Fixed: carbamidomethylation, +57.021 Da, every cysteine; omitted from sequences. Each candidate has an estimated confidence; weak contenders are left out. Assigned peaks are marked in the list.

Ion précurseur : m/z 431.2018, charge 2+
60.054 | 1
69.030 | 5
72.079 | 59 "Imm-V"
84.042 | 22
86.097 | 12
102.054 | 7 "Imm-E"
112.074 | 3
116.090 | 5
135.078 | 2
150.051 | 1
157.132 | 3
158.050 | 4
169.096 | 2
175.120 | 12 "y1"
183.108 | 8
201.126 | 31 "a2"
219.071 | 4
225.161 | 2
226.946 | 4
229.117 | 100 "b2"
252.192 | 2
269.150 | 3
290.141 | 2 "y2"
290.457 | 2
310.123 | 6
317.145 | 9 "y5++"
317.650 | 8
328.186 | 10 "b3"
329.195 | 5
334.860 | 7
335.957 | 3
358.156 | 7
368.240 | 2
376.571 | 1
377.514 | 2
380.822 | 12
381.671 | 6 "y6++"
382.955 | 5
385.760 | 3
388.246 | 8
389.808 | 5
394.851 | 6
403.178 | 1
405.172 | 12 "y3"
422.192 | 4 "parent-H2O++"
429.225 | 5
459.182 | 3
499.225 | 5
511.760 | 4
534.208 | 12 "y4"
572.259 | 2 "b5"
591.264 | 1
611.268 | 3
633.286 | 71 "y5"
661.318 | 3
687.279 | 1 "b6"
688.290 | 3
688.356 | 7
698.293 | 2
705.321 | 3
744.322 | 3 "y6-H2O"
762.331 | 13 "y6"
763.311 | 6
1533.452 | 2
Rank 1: VEVEDDR - 99%
Chemical formula: C34H56N10O16
Calculated monoisotopic mass: 860.3876 Da
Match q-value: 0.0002
Residues whose order the peaks leave open: none

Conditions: Species of origin: Morus alba. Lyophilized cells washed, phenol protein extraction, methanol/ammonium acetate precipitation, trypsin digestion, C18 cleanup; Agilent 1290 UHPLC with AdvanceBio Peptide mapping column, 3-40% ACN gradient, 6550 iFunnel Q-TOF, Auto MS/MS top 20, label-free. Conditions of this sample: material: suspension culture cells; extract: total protein, phenol extraction, tryptic digest; treatment: control (unelicited); time: 24 h. Cleaved with trypsin. Mass spectrometer: 6550 iFunnel Q-TOF LC/MS. Fragmentation method: CID.